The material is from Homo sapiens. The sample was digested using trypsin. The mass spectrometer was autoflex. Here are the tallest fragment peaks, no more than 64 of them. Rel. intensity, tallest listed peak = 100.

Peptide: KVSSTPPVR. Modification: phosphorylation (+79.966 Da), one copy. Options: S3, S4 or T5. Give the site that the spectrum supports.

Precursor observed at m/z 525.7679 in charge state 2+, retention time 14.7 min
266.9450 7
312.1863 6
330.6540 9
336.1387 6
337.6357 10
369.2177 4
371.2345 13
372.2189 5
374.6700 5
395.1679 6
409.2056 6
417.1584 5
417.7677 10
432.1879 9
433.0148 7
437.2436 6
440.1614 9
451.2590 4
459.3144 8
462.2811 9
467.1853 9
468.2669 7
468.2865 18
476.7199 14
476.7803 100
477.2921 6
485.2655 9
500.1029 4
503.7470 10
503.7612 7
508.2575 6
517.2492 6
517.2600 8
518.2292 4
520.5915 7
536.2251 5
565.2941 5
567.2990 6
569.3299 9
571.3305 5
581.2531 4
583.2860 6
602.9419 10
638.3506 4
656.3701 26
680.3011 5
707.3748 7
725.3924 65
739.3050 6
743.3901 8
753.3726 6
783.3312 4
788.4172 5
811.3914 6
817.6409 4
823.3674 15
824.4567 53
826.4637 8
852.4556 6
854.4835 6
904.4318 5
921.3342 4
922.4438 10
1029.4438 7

The modification is on S3: KVS[Phospho]STPPVR. Ion evidence (b3 at 395.1679 and y6 at 656.3701) fits S3, not S4. b3 at 395.1679, y5 at 569.3299 and y6 at 656.3701 will fit S3 but will not fit T5.

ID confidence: 95%
Interpreted peaks: [(371.2345, "y3"), (468.2865, "y4"), (569.3299, "y5"), (656.3701, "y6"), (823.3674, "y7"), (922.4438, "y8"), (395.1679, "b3"), (680.3011, "b6"), (451.2590, "y4-NH3"), (638.3506, "y6-H2O"), (725.3924, "y7-H3PO4"), (824.4567, "y8-H3PO4"), (904.4318, "y8-H2O"), (485.2655, "b5-H3PO4"), (476.7803, "p-H3PO4(2+)"), (517.2600, "p-NH3(2+)")]